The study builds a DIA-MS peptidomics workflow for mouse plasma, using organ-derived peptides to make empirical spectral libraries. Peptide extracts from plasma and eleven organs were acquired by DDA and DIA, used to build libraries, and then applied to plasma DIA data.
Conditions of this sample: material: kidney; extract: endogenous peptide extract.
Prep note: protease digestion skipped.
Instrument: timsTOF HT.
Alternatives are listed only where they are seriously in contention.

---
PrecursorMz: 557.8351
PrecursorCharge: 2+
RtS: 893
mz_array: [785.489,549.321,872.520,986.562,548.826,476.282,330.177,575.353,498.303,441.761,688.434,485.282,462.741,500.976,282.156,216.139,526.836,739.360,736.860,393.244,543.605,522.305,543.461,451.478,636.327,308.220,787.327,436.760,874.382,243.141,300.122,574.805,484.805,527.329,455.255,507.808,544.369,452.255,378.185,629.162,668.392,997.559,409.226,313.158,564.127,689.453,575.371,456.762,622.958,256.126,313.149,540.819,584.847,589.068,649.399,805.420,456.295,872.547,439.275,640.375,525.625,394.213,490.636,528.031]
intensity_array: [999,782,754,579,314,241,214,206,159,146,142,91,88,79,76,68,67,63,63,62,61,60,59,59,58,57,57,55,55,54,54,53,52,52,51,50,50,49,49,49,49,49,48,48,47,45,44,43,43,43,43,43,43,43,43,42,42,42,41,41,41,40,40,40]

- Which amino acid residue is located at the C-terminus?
  Threonine (T).

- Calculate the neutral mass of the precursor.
  It comes to 1113.656 Da, via (m/z − 1.00728) × 2.

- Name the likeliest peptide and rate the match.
  - KNSPLVSRLT (confidence 99%)

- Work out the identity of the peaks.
  476.28 is y4+, 575.35 is y5+, 688.43 is y6+, 785.49 is y7+, 393.24 is y7++, 872.52 is y8+, 436.76 is y8++, 986.56 is y9+, 330.18 is b3+, 441.76 is b8++, 498.30 is b9++, 313.15 is b3-NH3+, 522.31 is b5-H2O+, 548.83 is p-H2O++, 549.32 is p-NH3++, 456.30 is int. LVSR